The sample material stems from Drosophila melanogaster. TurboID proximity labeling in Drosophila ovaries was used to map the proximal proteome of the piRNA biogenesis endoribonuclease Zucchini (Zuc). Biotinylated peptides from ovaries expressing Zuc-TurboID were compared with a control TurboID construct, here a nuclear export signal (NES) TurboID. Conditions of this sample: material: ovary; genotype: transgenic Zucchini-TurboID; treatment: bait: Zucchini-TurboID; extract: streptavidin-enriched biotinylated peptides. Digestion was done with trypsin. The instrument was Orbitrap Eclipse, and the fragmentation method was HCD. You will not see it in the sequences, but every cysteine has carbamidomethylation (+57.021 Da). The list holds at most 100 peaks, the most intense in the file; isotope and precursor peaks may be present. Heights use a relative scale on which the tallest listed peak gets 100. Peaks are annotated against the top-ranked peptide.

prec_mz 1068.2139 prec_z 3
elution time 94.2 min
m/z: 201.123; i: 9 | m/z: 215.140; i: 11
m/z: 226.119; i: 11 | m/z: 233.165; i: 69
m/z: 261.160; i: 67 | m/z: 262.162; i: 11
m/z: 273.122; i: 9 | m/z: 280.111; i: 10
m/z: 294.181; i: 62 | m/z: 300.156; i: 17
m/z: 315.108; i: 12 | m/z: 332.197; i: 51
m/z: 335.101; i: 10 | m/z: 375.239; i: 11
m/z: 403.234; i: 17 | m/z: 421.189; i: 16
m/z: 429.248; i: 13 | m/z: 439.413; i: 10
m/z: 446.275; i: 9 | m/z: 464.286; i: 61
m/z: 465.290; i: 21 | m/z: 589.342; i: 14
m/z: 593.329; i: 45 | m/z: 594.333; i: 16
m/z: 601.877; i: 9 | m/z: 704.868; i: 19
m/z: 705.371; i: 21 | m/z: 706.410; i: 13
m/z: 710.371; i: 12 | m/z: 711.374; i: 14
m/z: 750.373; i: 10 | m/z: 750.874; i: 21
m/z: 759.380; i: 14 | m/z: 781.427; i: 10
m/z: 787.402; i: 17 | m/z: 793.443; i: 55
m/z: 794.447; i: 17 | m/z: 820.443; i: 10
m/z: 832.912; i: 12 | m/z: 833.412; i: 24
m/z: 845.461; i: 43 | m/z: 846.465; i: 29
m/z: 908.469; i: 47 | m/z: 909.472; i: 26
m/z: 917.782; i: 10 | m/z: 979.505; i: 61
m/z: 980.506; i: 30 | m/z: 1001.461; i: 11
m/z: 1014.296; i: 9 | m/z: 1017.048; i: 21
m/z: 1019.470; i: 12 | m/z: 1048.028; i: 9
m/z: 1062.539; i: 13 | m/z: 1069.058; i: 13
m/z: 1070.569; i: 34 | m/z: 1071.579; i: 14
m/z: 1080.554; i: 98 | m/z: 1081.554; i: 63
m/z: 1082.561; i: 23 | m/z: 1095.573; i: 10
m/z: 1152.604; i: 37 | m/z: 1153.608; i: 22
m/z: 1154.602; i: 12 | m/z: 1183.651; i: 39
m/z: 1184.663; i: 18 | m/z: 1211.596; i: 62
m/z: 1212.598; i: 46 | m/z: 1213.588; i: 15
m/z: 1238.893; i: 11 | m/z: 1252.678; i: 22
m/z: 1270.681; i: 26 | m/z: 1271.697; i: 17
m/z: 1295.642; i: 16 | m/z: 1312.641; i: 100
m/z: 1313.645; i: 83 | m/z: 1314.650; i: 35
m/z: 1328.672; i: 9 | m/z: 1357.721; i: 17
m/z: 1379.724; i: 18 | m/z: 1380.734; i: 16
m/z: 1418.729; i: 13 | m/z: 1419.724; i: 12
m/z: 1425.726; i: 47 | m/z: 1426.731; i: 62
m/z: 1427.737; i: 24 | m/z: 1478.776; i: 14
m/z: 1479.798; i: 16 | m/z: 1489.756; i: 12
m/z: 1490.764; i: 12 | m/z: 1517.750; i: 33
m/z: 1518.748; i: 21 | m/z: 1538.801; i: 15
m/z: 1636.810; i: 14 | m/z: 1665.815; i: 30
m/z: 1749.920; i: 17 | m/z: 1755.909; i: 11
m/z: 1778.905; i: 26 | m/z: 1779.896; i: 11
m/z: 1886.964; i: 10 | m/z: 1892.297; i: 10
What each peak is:
1312.64	y12
1080.55	y10
1313.65	y12 M+1
233.17	a2
261.16	b2
1081.55	y10 M+1
294.18	y2
1426.73	y13 M+1
1211.60	y11
464.29	y4
979.51	y9
793.44	y7
332.20	b3
1425.73	y13
908.47	y8
1212.60	y11 M+1
593.33	y5
845.46	b8
1183.65	b11
1314.65	y12 M+2
1070.57	b10
1517.75	b14
980.51	y9 M+1
846.47	b8 M+1
909.47	y8 M+1
1270.68	b12
1427.74	y13 M+2
1082.56	y10 M+2
1252.68	b12-18
1518.75	b14 M+1
465.29	y4 M+1
1184.66	b11 M+1
300.16	IEG internal
403.23	b4
794.45	y7 M+1
1357.72	b13
421.19	CFL internal
594.33	y5 M+1
1538.80	y14
1071.58	b10 M+1
759.38	b14^2
706.41	y6
1062.54	prec-17^3
1489.76	a14
1490.76	a14 M+1
832.91	b15^2
262.16	b2 M+1
375.24	a4
215.14	LT internal
226.12	PQ internal
335.10	SSC internal
750.37	b14-18^2
446.28	y4-18
201.12	LS internal
First choice: LFAAATNRPQLSSCFLLTMTADSIEGIFK (confidence 0.99)
PTMs: only the fixed ones
Chemical formula: C143H228N36O43S2
Monoisotopic mass: 3201.6202 Da
Cleavages seen: 21 of 28
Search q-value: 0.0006
Taxon: Drosophila melanogaster
Stretches of unproven order: L1-F2, A5-R8, P9-Q10, G26-I27, F28-K29